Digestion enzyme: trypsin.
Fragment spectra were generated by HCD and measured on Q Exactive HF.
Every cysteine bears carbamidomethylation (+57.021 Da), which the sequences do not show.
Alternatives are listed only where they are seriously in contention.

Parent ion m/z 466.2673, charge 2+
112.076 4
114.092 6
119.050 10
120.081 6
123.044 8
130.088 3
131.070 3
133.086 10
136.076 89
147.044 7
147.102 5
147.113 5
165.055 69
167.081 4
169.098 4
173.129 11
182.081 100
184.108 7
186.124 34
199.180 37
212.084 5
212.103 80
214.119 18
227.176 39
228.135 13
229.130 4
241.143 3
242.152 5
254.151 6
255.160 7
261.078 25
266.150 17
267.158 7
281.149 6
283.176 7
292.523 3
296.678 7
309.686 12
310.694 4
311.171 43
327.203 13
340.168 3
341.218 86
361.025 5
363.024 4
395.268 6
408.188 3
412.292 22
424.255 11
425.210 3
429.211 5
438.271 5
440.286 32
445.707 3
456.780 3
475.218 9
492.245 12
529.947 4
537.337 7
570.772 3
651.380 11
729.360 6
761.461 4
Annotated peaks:
y1 +Y	182.08
y2 +V	281.15
y4 +PN	492.25
b2 +IL	227.18
b3 +N	341.22
b4 +V	440.29
b5 +P	537.34
b6 +N	651.38
y4-17	475.22
a2	199.18
a4	412.29
PN-28 internal	184.11
NV-28 internal	186.12
PN internal	212.10
NV internal	214.12
LN internal	228.14
NVP internal	311.17
LNV internal	327.20
LNVP internal	424.26
imm. Y	136.08
First choice: ILNVPNVY
Certainty: 99%
Mods: none | Elemental formula: C44H70N10O12 | Precursor error: +2.8 ppm | Explained intensity: 67% | Cleavages seen: 6 of 7 | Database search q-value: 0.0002 | Cleavage: one end was not made by the enzyme | Stretches of unproven order: none